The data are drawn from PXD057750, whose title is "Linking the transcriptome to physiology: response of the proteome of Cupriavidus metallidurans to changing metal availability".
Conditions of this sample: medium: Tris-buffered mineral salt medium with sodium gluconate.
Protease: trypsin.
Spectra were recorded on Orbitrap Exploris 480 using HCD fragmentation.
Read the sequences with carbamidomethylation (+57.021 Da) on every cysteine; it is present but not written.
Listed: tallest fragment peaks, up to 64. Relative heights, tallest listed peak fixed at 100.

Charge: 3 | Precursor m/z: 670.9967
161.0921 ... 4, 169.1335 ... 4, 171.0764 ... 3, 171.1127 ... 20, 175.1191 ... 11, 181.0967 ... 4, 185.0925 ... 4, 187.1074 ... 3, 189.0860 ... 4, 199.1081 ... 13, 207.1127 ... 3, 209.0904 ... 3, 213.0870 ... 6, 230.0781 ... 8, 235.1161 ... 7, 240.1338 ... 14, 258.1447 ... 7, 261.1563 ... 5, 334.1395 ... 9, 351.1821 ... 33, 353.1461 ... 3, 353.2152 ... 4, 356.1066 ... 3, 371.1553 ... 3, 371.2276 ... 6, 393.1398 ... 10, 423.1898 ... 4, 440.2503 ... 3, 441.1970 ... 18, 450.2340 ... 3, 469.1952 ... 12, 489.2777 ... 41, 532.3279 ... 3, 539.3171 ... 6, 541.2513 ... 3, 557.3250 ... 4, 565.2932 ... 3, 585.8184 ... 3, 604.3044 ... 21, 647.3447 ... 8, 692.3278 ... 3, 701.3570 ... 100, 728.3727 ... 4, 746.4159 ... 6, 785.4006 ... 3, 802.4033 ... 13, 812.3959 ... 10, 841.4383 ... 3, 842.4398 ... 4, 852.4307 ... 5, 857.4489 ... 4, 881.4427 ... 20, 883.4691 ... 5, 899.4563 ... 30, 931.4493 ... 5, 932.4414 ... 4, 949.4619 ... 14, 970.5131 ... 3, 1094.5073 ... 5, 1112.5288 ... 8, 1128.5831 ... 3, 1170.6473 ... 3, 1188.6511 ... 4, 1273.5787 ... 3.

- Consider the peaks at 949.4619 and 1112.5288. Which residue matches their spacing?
  The distance between the peaks is 163.0669, which fits the residue mass of tyrosine (Y), 163.0633.

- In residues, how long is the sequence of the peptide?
  The peptide has 19 residues.

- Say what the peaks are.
  175.1191 is y1 +R | 489.2777 is y5 | 604.3044 is y6 +D | 701.3570 is y7 +P | 351.1821 is y7²⁺ | 802.4033 is y8 +T | 899.4563 is y9 +P | 450.2340 is y9²⁺ | 258.1447 is b2 +EK | 371.2276 is b3 +L | 557.3250 is b5 +SV | 949.4619 is b9 | 1112.5288 is b10 +Y | 881.4427 is y9-H2O | 1273.5787 is y13-H2O | 240.1338 is b2-H2O | 353.2152 is b3-H2O | 440.2503 is b4-H2O | 539.3171 is b5-H2O | 931.4493 is b9-H2O | 932.4414 is b9-NH3 | 1094.5073 is b10-H2O | 171.1127 is internal PT-CO | 181.0967 is internal PT-H2O | 185.0925 is internal PD-CO | 187.1074 is internal SV | 199.1081 is internal PT | 213.0870 is internal PD | 230.0781 is internal GGD | 371.1553 is internal TPDG | 393.1398 is internal YGGD

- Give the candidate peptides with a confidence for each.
  EKLSVYGGDYPTPDGTGVR 0.99

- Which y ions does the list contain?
  y1, y5, y6, y7, y8 and y9.

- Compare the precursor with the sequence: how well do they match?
  Theoretical m/z = 670.9971, thus error = -0.6 ppm.

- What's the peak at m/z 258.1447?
  Peak m/z 258.1447 -> b2: the first 2 residues (EK), charge 1+.

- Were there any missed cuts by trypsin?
  1 found, after K2.